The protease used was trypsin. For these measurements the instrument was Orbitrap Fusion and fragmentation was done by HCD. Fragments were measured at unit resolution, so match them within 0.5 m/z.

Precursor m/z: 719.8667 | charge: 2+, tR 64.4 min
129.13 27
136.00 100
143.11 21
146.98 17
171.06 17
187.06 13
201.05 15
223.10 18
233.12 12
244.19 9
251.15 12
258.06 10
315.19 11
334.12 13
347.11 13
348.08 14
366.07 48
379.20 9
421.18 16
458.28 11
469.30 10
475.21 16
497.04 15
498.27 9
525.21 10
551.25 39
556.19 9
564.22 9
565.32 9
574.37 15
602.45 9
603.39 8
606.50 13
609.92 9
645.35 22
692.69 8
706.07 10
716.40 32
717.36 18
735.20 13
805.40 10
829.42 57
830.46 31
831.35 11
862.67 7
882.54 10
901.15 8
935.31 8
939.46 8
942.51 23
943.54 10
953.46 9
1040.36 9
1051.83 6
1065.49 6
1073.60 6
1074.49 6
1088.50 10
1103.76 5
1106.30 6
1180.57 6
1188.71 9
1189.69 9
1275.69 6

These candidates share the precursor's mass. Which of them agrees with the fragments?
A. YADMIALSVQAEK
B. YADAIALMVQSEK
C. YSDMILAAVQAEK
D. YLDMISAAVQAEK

Candidate C.

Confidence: very strong
Marked peaks:
- y1, 146.98
- y3, 347.11
- y4, 475.21
- y5, 574.37
- y6, 645.35
- y7, 716.40
- y8, 829.42
- y9, 942.51
- y10, 1073.60
- y11, 1188.71
- b2, 251.15
- b3, 366.07
- b4, 497.04
- y1-H2O, 129.13
- y2-H2O, 258.06
- y4-NH3, 458.28
- b2-H2O, 233.12
- b3-H2O, 348.08
- b10-H2O, 1074.49
- a2, 223.10
- y7 iso1, 717.36
- y8 iso1, 830.46
- y9 iso1, 943.54